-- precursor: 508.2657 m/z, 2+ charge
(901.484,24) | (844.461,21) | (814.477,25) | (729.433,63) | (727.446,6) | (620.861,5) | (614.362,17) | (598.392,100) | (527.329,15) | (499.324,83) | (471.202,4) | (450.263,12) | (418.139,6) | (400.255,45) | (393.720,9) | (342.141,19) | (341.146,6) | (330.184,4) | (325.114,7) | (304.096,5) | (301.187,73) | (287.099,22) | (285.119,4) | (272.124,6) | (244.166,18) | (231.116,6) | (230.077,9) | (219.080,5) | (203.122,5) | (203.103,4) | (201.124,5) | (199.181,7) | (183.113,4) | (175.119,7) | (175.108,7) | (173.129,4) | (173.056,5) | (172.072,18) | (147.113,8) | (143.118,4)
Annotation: [(147.113, "y1 +K"), (244.166, "y2 +P"), (301.187, "y3 +G"), (400.255, "y4 +V"), (499.324, "y5 +V"), (598.392, "y6 +V"), (729.433, "y7 +M"), (844.461, "y8 +D"), (901.484, "y9 +G"), (172.072, "b3 +GGG"), (287.099, "b4 +D"), (418.139, "b5 +M"), (173.056, "GD internal"), (203.122, "MV-CO internal"), (230.077, "GGD internal"), (231.116, "MV internal"), (304.096, "GDM internal"), (330.184, "MVV internal")]
Ranked matches:
1) GGGDMVVVGPK (confidence 99%)
Chemical formula: C43H74N12O14S
From protein: Tudor and KH domain-containing protein (Tdrkh, Q80VL1)
Residues: 257-267

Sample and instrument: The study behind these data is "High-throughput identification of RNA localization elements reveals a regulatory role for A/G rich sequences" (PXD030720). Species sampled: Mus musculus. Desthiobiotinylated in vitro transcribed RNA probes on streptavidin beads incubated with differentiated CAD or N2a cell lysate; eluates TCA-precipitated, microwave-assisted trypsin digestion; nanoAcquity UPLC with Q Exactive, HCD; MaxQuant label-free. Experimental condition: material: RNA pull-down eluate from differentiated neuronal cell lysate; extract: desthiobiotinylated RNA affinity purification. Proteolysis: trypsin. Spectrometer: Q Exactive HF. Processing: isotope clusters collapsed and converted to charge 1; other peaks left as measured.